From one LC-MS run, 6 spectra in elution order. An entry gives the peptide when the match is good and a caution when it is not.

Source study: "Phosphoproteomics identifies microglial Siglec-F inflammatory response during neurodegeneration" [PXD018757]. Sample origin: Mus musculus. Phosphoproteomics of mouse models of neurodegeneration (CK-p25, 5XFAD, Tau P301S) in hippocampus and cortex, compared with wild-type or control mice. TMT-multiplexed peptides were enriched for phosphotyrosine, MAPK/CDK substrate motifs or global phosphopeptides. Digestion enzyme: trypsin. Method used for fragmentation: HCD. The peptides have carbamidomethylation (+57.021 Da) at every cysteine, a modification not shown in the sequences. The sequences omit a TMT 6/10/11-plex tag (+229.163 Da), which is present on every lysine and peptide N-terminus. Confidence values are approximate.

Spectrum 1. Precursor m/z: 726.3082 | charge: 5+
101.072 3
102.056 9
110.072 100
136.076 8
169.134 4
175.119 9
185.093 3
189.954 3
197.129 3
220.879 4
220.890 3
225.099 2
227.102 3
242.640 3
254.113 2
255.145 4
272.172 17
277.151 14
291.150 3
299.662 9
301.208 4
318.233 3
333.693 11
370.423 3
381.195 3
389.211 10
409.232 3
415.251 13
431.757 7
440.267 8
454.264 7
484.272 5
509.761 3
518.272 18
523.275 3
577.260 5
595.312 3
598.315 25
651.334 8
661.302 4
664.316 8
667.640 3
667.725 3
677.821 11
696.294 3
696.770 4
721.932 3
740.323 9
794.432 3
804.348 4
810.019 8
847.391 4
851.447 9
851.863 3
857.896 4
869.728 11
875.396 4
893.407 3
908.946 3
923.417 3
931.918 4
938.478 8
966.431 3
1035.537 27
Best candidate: ANS[Phospho]NLT[Phospho]LTDTEHENTET[Phospho]DHPSSLQNHPR, 0.20 / ANS[Phospho]NLT[Phospho]LTDTEHENT[Phospho]ETDHPSSLQNHPR, 0.15 / ANS[Phospho]NLTLTDT[Phospho]EHENTET[Phospho]DHPSSLQNHPR, 0.10 / ANS[Phospho]NLTLT[Phospho]DTEHENTET[Phospho]DHPSSLQNHPR, 0.10 / something else, 0.45
Localization is not certain.
Interpreted peaks (top candidate):
* 175.119 = y1
* 272.172 = y2
* 409.232 = y3
* 523.275 = y4
* 651.334 = y5
* 851.447 = y7
* 938.478 = y8
* 1035.537 = y9
* 518.272 = y9++
* 301.208 = b1
* 415.251 = b2
* 696.294 = b4
* 255.145 = y2-NH3
* 509.761 = y9-NH3++
* 857.896 = y15-H3PO4++
* 484.272 = b3-H3PO4
* 598.315 = b4-H3PO4
* 185.093 = PS internal
* 101.072 = Imm-Q
* 102.056 = Imm-E
* 110.072 = Imm-H

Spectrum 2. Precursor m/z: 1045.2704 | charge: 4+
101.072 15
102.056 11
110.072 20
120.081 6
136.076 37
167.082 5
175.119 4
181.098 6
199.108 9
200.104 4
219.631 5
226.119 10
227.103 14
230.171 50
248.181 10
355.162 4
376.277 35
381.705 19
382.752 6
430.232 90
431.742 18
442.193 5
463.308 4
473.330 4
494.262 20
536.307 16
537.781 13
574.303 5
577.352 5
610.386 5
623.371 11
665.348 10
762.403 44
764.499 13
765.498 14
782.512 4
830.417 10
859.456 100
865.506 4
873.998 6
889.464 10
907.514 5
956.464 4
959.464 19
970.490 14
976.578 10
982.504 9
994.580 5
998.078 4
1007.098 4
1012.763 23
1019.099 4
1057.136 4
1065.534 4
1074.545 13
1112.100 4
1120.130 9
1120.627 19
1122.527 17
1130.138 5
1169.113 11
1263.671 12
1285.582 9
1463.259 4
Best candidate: RLS[Phospho]LT[Phospho]PDPEKGEPPALDPESQGGEAQPPECK at M+1, 0.90
PTMs: phosphorylation on S3 and phosphorylation on T5
Interpreted peaks:
* 376.277 = y1
* 536.307 = y2
* 665.348 = y3
* 762.403 = y4
* 381.705 = y4++
* 859.456 = y5
* 430.232 = y5++
* 494.262 = y6++
* 959.464 = b21+++
* 970.490 = y6-NH3
* 431.742 = b5-H3PO4++
* 537.781 = b7-H3PO4++
* 1169.113 = b17-H3PO4++
* 199.108 = PE-CO internal
* 200.104 = AQ internal
* 226.119 = QP internal
* 227.103 = PE internal
* 442.193 = PESQ internal
* 101.072 = Imm-Q
* 102.056 = Imm-E
* 230.171 = whole tag

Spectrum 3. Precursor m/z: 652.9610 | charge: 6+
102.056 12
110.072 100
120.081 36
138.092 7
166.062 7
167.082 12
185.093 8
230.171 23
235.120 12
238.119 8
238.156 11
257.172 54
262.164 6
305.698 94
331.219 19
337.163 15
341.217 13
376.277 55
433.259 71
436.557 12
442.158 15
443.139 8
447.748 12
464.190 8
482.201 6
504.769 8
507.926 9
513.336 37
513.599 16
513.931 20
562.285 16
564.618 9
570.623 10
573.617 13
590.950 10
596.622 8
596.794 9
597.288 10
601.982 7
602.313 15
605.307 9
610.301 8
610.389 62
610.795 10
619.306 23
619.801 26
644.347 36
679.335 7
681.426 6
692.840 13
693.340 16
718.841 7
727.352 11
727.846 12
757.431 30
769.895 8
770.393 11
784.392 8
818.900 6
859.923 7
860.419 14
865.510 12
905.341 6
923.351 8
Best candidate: TPSELHNDNFS[Phospho]LS[Phospho]TIAEGS[Phospho]HPNDDPSAPHK, 0.35 / TPSELHNDNFS[Phospho]LST[Phospho]IAEGS[Phospho]HPNDDPSAPHK, 0.30 / TPSELHNDNFS[Phospho]LS[Phospho]T[Phospho]IAEGSHPNDDPSAPHK, 0.25
Localization is not certain.
Interpreted peaks (top candidate):
* 376.277 = y1
* 513.336 = y2
* 257.172 = y2++
* 610.389 = y3
* 305.698 = y3++
* 681.426 = y4
* 341.217 = y4++
* 865.510 = y6
* 433.259 = y6++
* 605.307 = y9++
* 331.219 = b1
* 644.347 = b4
* 757.431 = b5
* 447.748 = b6++
* 504.769 = b7++
* 562.285 = b8++
* 619.306 = b9++
* 692.840 = b10++
* 596.794 = y9-NH3++
* 610.301 = b9-H2O++
* 610.795 = b9-NH3++
* 727.352 = b11-H3PO4++
* 167.082 = PS-H2O internal
* 185.093 = PS internal
* 235.120 = HP internal
* 442.158 = PNDD internal
* 464.190 = HPND internal
* 102.056 = Imm-E
* 110.072 = Imm-H
* 120.081 = Imm-F
* 230.171 = whole tag
* 693.340 = b10++ isotope

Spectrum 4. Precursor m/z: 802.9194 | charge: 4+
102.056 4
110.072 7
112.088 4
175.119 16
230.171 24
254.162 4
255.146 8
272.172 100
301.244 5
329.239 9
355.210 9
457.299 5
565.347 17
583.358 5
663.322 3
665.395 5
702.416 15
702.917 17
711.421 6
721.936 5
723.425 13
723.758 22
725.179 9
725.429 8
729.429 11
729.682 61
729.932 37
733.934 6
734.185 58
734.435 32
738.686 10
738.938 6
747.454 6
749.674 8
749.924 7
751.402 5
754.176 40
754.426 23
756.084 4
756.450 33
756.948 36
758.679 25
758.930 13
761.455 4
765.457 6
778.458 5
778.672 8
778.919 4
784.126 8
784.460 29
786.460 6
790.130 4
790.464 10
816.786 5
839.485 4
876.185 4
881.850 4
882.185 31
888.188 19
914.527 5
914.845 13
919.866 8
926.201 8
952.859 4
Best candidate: VQSLEGEKLS[Phospho]PKS[Phospho]DISPLT[Phospho]PR, 0.55 / VQSLEGEKLS[Phospho]PKSDIS[Phospho]PLT[Phospho]PR, 0.35
Localization is not certain.
Interpreted peaks (top candidate):
* 175.119 = y1
* 272.172 = y2
* 663.322 = y5
* 329.239 = b1
* 457.299 = b2
* 786.460 = b5
* 665.395 = b8++
* 721.936 = b9++
* 254.162 = y2-H2O
* 255.146 = y2-NH3
* 355.210 = y3-H3PO4
* 565.347 = y5-H3PO4
* 765.457 = y7-H3PO4
* 751.402 = y11-H3PO4++
* 756.450 = b10-H3PO4++
* 301.244 = a1
* 102.056 = Imm-E
* 112.088 = Imm-R-NH3
* 230.171 = whole tag
* 756.948 = b10-H3PO4++ isotope

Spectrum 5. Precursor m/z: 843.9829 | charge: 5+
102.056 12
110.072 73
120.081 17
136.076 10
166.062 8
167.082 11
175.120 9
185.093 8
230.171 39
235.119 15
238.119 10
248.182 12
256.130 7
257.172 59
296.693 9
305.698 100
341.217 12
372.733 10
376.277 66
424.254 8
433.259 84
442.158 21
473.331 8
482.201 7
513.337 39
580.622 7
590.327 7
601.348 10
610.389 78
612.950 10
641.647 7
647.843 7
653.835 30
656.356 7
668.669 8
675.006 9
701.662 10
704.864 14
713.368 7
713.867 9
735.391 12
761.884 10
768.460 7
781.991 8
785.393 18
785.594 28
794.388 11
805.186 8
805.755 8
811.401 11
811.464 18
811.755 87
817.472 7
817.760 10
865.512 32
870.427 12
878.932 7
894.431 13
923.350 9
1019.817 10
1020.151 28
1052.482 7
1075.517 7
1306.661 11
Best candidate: FRT[Phospho]PSELHNDNFSLS[Phospho]T[Phospho]IAEGSHPNDDPSAPHK, 0.30 / FRTPS[Phospho]ELHNDNFSLS[Phospho]T[Phospho]IAEGSHPNDDPSAPHK, 0.15 / FRT[Phospho]PSELHNDNFS[Phospho]LS[Phospho]TIAEGSHPNDDPSAPHK, 0.10 / FRT[Phospho]PSELHNDNFSLS[Phospho]TIAEGS[Phospho]HPNDDPSAPHK, 0.05 / something else, 0.40
Localization is not certain.
Interpreted peaks (top candidate):
* 376.277 = y1
* 513.337 = y2
* 257.172 = y2++
* 610.389 = y3
* 305.698 = y3++
* 341.217 = y4++
* 768.460 = y5
* 865.512 = y6
* 433.259 = y6++
* 1306.661 = y10
* 653.835 = y10++
* 794.388 = y13++
* 894.431 = y15++
* 811.401 = b4
* 424.254 = y6-H2O++
* 785.393 = y13-H2O++
* 590.327 = b8-H3PO4++
* 704.864 = b10-H3PO4++
* 761.884 = b11-H3PO4++
* 878.932 = b13-H3PO4++
* 167.082 = PS-H2O internal
* 185.093 = PS internal
* 235.119 = HP internal
* 238.119 = PSA-H2O internal
* 256.130 = PSA internal
* 442.158 = PNDD internal
* 102.056 = Imm-E
* 110.072 = Imm-H
* 120.081 = Imm-F
* 230.171 = whole tag

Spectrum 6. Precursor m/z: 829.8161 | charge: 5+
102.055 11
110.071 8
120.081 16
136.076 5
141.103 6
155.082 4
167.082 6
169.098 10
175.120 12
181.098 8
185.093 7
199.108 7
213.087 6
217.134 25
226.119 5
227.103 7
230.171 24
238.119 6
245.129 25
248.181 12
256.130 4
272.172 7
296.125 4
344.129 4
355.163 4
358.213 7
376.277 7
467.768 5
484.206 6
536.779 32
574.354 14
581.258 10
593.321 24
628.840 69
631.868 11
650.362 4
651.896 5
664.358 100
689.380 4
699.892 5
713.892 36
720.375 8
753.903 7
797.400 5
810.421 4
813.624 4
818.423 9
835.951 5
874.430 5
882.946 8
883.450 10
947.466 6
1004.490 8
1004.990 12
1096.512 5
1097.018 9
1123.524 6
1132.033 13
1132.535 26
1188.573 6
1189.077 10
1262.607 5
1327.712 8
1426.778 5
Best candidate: IRAEEEDLAAVPFLAS[Phospho]DNEEEEDDKGSTGSLIR at M+1, 0.95
PTMs: phosphorylation on S16
Interpreted peaks:
* 175.120 = y1
* 574.354 = y9++
* 631.868 = y10++
* 689.380 = y11++
* 753.903 = y12++
* 818.423 = y13++
* 882.946 = y14++
* 947.466 = y15++
* 1004.490 = y16++
* 536.779 = b7++
* 593.321 = b8++
* 628.840 = b9++
* 1327.712 = b10
* 664.358 = b10++
* 1426.778 = b11
* 713.892 = b11++
* 835.951 = b13++
* 358.213 = y7-H2O++
* 874.430 = y14-NH3++
* 1096.512 = y18-H3PO4++
* 1132.033 = y19-H3PO4++
* 1188.573 = y20-H3PO4++
* 217.134 = PF-CO internal
* 245.129 = PF internal
* 102.055 = Imm-E
* 120.081 = Imm-F
* 230.171 = whole tag
* 883.450 = y14++ isotope
* 1004.990 = y16++ isotope
* 1097.018 = y18-H3PO4++ isotope
* 1132.535 = y19-H3PO4++ isotope
* 1189.077 = y20-H3PO4++ isotope